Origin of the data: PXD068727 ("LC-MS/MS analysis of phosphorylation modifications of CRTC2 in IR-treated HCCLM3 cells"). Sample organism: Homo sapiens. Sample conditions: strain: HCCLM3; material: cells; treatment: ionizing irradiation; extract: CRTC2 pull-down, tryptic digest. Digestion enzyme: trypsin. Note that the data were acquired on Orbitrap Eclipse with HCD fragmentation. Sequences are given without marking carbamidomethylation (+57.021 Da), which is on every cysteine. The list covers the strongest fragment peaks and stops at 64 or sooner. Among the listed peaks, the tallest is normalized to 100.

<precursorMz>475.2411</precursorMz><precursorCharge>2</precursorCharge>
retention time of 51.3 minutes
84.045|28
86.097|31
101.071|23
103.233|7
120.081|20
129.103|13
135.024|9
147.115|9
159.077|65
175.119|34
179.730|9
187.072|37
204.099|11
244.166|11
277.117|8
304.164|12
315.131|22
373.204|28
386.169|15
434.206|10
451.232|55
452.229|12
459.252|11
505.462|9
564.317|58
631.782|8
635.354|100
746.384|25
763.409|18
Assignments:
m/z 175.12: y1 +R
m/z 304.16: y2 +E
m/z 451.23: y3 +F
m/z 564.32: y4 +I
m/z 635.35: y5 +A
m/z 763.41: y6 +Q
m/z 187.07: b2 +DA
m/z 315.13: b3 +Q
m/z 386.17: b4 +A
m/z 434.21: y3-NH3
m/z 746.38: y6-NH3
m/z 373.20: y6-H2O++
m/z 159.08: a2
m/z 277.12: int. FE
m/z 84.05: Imm-E-H2O
m/z 86.10: Imm-L/I
m/z 101.07: Imm-Q
m/z 120.08: Imm-F
First choice: DAQAIFER
Est. probability: 99%
Modified residues: none | Molecular formula: C41H64N12O14 | Precursor mass error: +1.2 ppm | Explained intensity: 84% | Cleavages seen: 6 of 7 | Source protein: E3 ubiquitin-protein ligase RNF113A (RNF113A, O15541) | Protein positions: 129-136 | Neutral mass: 948.468 Da | Order not shown by the fragments: D1-A2